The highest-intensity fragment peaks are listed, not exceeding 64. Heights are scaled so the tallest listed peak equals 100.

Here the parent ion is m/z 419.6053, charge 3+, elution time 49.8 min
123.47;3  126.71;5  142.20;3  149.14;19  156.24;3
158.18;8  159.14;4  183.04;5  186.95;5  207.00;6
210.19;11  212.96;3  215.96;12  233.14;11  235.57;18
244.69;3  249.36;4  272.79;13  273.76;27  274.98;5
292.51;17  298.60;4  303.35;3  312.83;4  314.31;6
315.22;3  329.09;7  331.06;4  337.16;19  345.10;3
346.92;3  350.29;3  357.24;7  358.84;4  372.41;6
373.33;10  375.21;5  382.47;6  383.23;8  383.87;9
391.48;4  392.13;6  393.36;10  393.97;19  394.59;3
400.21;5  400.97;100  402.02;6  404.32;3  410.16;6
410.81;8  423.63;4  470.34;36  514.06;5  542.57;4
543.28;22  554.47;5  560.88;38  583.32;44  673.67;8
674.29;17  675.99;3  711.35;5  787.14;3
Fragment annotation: 373.33 = y3, 470.34 = y4, 235.57 = y4++, 583.32 = y5, 292.51 = y5++, 674.29 = b6, 393.97 = b7++, 543.28 = b5-H2O
Candidate peptides:
1. IYVNALLPLIK - 0.95
Modifications: none | Theoretical neutral mass: 1255.7904 Da | Explained intensity: 28% | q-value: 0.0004 | Precursor neutral mass: 1255.794 Da | Order not fixed by the main ion series: I1-L6, L9-K11

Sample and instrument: The sample analysed here came from Trichococcus patagoniensis. Sample details: strain: DSM 18806T; material: cells; treatment: growth at 30 °C; extract: French press lysate, in-gel tryptic digest; fraction: gel slice c. Digestion: trypsin. Data were collected with CID fragmentation on LTQ Orbitrap. Expect fragment mass errors of up to 0.5 m/z.